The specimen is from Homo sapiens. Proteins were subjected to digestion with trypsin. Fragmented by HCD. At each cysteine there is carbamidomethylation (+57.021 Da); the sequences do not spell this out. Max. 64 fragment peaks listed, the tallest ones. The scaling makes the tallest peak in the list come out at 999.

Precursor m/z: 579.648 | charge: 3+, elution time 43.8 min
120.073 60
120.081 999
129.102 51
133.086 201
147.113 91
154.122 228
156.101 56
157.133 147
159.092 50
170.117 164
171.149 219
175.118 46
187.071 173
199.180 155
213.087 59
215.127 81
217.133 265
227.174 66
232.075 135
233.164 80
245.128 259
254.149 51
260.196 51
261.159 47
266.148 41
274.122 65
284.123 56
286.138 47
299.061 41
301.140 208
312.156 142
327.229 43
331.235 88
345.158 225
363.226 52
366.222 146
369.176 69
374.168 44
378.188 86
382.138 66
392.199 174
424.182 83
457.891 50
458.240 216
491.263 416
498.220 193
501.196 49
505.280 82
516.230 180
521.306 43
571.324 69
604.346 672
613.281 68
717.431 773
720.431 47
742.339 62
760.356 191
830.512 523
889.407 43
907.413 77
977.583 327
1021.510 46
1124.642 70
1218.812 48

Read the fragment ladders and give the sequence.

From precursor m/z 579.648 and charge 3+, the neutral mass comes to 1735.922 Da.

y series, read from the C-terminus, starting from water plus a proton (19.018):
y1 147.113: +128.095 = K
y2 260.196: +113.083 = L/I
y3 331.235: +71.039 = A
y4 491.263: +160.028 = C(+57.02)
y5 604.346: +113.083 = L/I
y6 717.431: +113.085 = L/I
y7 830.512: +113.081 = L/I
y8 977.583: +147.071 = F
y9 1124.642: +147.059 = F
From the final y ion to the whole peptide (MH+): 612.29 = a gap that this step does not resolve

Series: b; read from: N-terminus; start: a proton (1.007):
b? 516.230: +515.223 = a gap that this step does not resolve
b? 613.281: +97.051 = P
b? 760.356: +147.075 = F
b? 907.413: +147.057 = F

These singly charged ions give only part of the sequence: [515.223 Da]PFFLLLCALK. Read L as L or I.

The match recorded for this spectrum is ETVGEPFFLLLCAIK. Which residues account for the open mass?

515.223 = ETVGE (calculated 515.223)
Calculated mass 1735.922 Da; observed 1735.922 Da.

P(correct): 0.99
Explained peaks:
- 120.081: imm F
- 717.431: y6
- 604.346: y5
- 830.512: y7
- 491.263: y4
- 977.583: y8
- 217.133: internal PF-CO
- 245.128: internal PF
- 345.158: internal LCA
- 458.240: internal LLCA
- 498.220: b5-H2O
- 760.356: b7
- 516.230: b5
- 392.199: internal PFF
- 187.071: internal GE
- 199.180: internal LL-CO
- 312.156: b3-H2O
- 232.075: internal CA
- 147.113: y1
- 331.235: y3
- 505.280: internal PFFL
- 233.164: internal FL-CO
- 907.413: b8
- 1124.642: y9
- 369.176: b4-H2O
- 613.281: b6
- 227.174: internal LL
- 274.122: internal LC
- 742.339: b7-H2O
- 213.087: b2-H2O
- 284.123: internal GEP
- 129.102: y1-H2O
- 260.196: y2
- 286.138: internal VGE
- 261.159: internal FL
- 374.168: internal EPF
- 889.407: b8-H2O